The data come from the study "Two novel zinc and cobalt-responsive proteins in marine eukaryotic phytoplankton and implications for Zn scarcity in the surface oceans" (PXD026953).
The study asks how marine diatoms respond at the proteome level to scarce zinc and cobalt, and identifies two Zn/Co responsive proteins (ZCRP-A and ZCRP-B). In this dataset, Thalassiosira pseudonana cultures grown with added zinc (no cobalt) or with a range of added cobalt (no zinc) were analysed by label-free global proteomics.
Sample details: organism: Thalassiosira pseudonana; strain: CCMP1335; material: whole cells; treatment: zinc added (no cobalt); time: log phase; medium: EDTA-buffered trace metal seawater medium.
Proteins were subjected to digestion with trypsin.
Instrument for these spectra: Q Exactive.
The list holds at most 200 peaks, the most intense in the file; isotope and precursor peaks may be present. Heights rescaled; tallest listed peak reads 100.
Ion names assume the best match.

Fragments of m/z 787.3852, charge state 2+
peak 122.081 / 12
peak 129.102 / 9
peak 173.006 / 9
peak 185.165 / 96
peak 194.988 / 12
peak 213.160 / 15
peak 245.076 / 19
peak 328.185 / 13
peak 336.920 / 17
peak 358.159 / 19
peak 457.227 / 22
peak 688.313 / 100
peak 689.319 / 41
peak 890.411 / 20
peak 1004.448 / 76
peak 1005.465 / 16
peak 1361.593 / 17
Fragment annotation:
y6	688.313
y8	890.411
y9	1004.448
y12	1361.593
b2	213.160
b3	328.185
b4	457.227
y1-H2O	129.102
a2	185.165
int(DE)	245.076
int(DEI)	358.159
y6 isotope	689.319
Peptide: LVDEINTTPEEDAK
ID confidence: 90%
Other candidates: none
PTMs: none
Calculated mass: 1572.7519 Da
Precursor mass error: +2.5 ppm
Share of listed intensity explained: 87%
Bonds covered: 6 of 13
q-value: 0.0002
Source protein: acetylornithine transaminase (THAPSDRAFT_270136, B8CGH5)
Neutral mass: 1572.756 Da
Stretches of unproven order: L1-V2, P9-K14